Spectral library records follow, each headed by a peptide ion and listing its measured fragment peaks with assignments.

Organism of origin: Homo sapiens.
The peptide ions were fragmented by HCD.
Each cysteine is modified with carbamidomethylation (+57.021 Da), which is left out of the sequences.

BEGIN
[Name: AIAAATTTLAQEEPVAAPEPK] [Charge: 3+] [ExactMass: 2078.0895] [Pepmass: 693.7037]
"Peak m/z","rel_int","Ion"
"1265.628","8","y12"
"1203.579","6",""
"1200.594","25",""
"1199.587","5",""
"1194.592","5","y11"
"1177.567","5","y11-NH3"
"1066.533","12","y10"
"1054.509","5",""
"1053.528","17",""
"1003.521","8",""
"937.495","14","y9"
"932.477","6",""
"924.484","20",""
"923.473","9",""
"861.445","5",""
"814.460","5","b9"
"808.455","75","y8"
"796.448","7","b9-H2O"
"711.404","10","y7"
"709.386","8",""
"708.386","6",""
"701.376","9","b8"
"683.375","9","b8-H2O"
"665.360","11",""
"647.355","6",""
"630.330","9",""
"612.334","31","y6"
"596.308","8",""
"595.314","10","y6-NH3"
"570.280","5",""
"565.297","7","PVAAPE internal"
"541.299","20","y5"
"470.260","37","y4"
"407.229","8",""
"404.732","28","y8^2+"
"387.150","6","QEE internal"
"339.202","8","PVAA internal"
"327.202","9","b4"
"285.156","7",""
"277.119","14",""
"268.165","9","PVA internal"
"259.092","6","EE internal"
"258.108","6","QE internal"
"256.165","22","b3"
"249.123","15",""
"244.165","54","y2"
"241.082","10","EE-H2O internal"
"228.134","6",""
"226.155","7","y2-H2O"
"214.118","5","AAA internal"
"201.087","6",""
"200.103","8","AQ internal"
"197.129","10","PV internal"
"187.143","7",""
"185.128","62","b2"
"169.134","18","PV-CO internal"
"167.020","8",""
"157.133","100","a2"
"147.113","11","y1"
"130.086","7","y1-NH3"
"129.102","9","y1-H2O"
"120.081","39",""
"102.055","14","immonium E"
"101.071","6","immonium Q"
END
ID confidence: very strong, 99%

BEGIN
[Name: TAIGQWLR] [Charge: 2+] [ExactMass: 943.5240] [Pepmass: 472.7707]
"Peak m/z","rel_int","Ion"
"843.486","7","y7"
"842.487","1",""
"785.464","1",""
"772.448","65","y6"
"755.420","2","y6-NH3"
"675.357","2",""
"659.364","100","y5"
"642.338","4","y5-NH3"
"615.365","2",""
"602.343","12","y4"
"585.323","2",""
"485.252","2","IGQW internal"
"463.765","2","precursor-H2O^2+"
"457.257","4","y3-NH3"
"440.229","1",""
"421.749","1",""
"386.728","4","y6^2+"
"378.215","1","y6-NH3^2+"
"372.168","3","GQW internal"
"299.172","3","IGQ internal"
"294.182","2",""
"292.670","2",""
"288.204","4","y2"
"286.178","2","b3"
"284.010","4",""
"271.177","2","y2-NH3"
"241.155","3",""
"216.098","1",""
"186.088","2","GQ internal"
"185.129","2","AI internal"
"175.119","11","y1"
"173.093","35","b2"
"171.113","3","IG internal"
"159.092","1","immonium W"
"159.077","1",""
"157.134","4","AI-CO internal"
"147.113","1",""
"145.098","44","a2"
"143.118","1","IG-CO internal"
"129.103","1",""
"120.081","2",""
END
ID confidence: very strong, 99%

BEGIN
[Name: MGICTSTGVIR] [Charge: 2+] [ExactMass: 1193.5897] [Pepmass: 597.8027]
"Peak m/z","rel_int","Ion"
"1063.556","10","y10"
"993.497","5",""
"992.497","5",""
"947.574","6",""
"893.450","52","y8"
"883.525","6",""
"881.469","14",""
"880.440","7",""
"835.488","6",""
"834.499","10",""
"784.426","5",""
"768.392","12",""
"733.419","42","y7"
"721.407","11",""
"712.359","4",""
"711.848","5",""
"672.388","5",""
"642.355","6",""
"632.372","26","y6"
"622.342","11",""
"589.294","4","precursor-NH3^2+"
"545.345","10","y5"
"541.300","8",""
"447.228","8","y8^2+"
"444.294","8","y4"
"438.224","6","y8-H2O^2+"
"359.174","13",""
"331.142","5","GIC internal"
"315.146","7",""
"302.153","16","b3"
"298.119","6",""
"288.204","8","y2"
"284.124","4",""
"274.158","5","a3"
"274.122","5","IC internal"
"271.180","4","y2-NH3"
"260.196","6",""
"256.093","12",""
"246.091","11",""
"237.124","10",""
"226.118","6",""
"218.096","8",""
"204.113","6",""
"202.082","5",""
"189.069","30","b2"
"185.164","4",""
"175.119","13","y1"
"170.092","8",""
"170.060","17",""
"159.092","18",""
"147.113","14",""
"143.118","9",""
"136.076","10",""
"133.043","15","immonium C(cam)"
"130.086","7",""
"129.102","27",""
"120.081","8",""
"110.072","12",""
"104.053","20","immonium M"
"101.071","7",""
"87.056","8",""
"86.097","100","immonium L/I"
"84.081","10",""
"84.045","7",""
END
ID confidence: very strong, 99%

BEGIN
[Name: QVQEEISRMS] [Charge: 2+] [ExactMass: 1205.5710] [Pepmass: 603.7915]
"Peak m/z","rel_int","Ion"
"1078.511","8","y9"
"979.450","93","y8"
"962.434","21",""
"961.436","15","y8-H2O"
"946.459","4",""
"944.417","6",""
"941.487","9",""
"870.456","10",""
"862.398","6",""
"861.384","8",""
"851.392","62","y7"
"833.379","8","y7-H2O"
"805.873","52",""
"771.389","22",""
"762.348","4",""
"724.345","12",""
"722.347","49","y6"
"704.336","4","y6-H2O"
"659.817","8",""
"597.260","8",""
"594.787","100","precursor-H2O^2+"
"593.309","53","y5"
"586.275","7",""
"516.277","3",""
"480.223","63","y4"
"476.746","9","b8-H2O^2+"
"472.216","3",""
"468.203","11","b4-NH3"
"428.249","29",""
"393.192","14","y3"
"387.150","7","QEE internal"
"370.125","8",""
"356.193","4","b3"
"339.166","32","b3-NH3"
"338.183","12","b3-H2O"
"302.062","20",""
"274.067","3",""
"266.150","7",""
"258.108","18","QE internal"
"241.082","15",""
"231.025","22",""
"228.134","28","b2"
"227.114","7",""
"211.108","17","b2-NH3"
"210.124","26","b2-H2O"
"203.031","12",""
"201.123","6","IS internal"
"200.139","66","a2"
"200.103","10",""
"199.180","11",""
"183.130","4",""
"183.113","60","IS-H2O internal"
"183.077","11",""
"182.129","47",""
"155.118","8",""
"147.113","13",""
"138.091","8",""
"136.076","8",""
"130.086","10",""
"129.102","15",""
"129.066","8",""
"110.071","4",""
"102.056","9","immonium E"
"101.071","31","a1"
END
ID confidence: very strong, 99%

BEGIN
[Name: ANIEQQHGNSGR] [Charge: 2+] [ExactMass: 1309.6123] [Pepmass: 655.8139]
"Peak m/z","rel_int","Ion"
"1125.536","6","y10"
"1035.430","22",""
"1012.457","53","y9"
"994.502","9",""
"883.412","47","y8"
"866.422","67",""
"849.382","5",""
"821.394","7","b7"
"819.418","7",""
"802.390","42",""
"791.362","8",""
"772.401","6",""
"755.353","44","y7"
"719.357","21",""
"687.368","8",""
"647.301","38","precursor-NH3^2+"
"646.812","48","precursor-H2O^2+"
"646.317","32",""
"638.300","7",""
"627.296","73","y6"
"625.778","20",""
"620.298","15","y11^2+"
"597.805","9",""
"591.274","17",""
"580.795","14",""
"563.771","6",""
"563.278","30","y10^2+"
"562.284","8",""
"554.782","7",""
"553.285","6",""
"530.268","27",""
"521.266","34",""
"506.733","8","y9^2+"
"506.263","6",""
"497.722","7","y9-H2O^2+"
"490.237","57","y5"
"489.210","6",""
"454.303","79",""
"433.701","5","y8-NH3^2+"
"433.209","16",""
"428.214","6","b4"
"390.236","7",""
"384.259","7",""
"319.173","5","y3"
"316.113","5",""
"299.170","19","b3"
"275.208","35",""
"271.175","21","a3"
"251.105","9",""
"243.135","7","IE internal"
"240.134","20",""
"226.119","10",""
"200.139","8",""
"187.071","10",""
"186.087","68","b2"
"175.119","9","y1"
"169.061","8","b2-NH3"
"159.076","9",""
"147.113","16",""
"141.066","7",""
"136.076","16",""
"130.087","7",""
"129.102","100",""
"110.072","6","immonium H"
END
ID confidence: very strong, 99%

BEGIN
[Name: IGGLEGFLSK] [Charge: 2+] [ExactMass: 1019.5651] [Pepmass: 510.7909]
"Peak m/z","rel_int","Ion"
"907.488","34","y9"
"850.463","8","y8"
"807.498","1",""
"793.442","2","y7"
"680.361","10","y6"
"662.345","3","y6-H2O"
"646.355","1",""
"561.266","1",""
"551.318","9","y5"
"494.292","1","y4"
"347.227","6","y3"
"313.222","3",""
"234.145","6","y2"
"228.134","11","b3"
"223.109","1",""
"186.124","5",""
"171.113","14","b2"
"147.112","5","y1"
"143.118","9","a2"
"130.086","3","y1-NH3"
"129.102","5","y1-H2O"
"120.081","5","immonium F"
"110.071","1",""
"86.097","100","immonium L/I"
"84.081","3","immonium K-NH3"
"72.081","8",""
END
ID confidence: very strong, 99%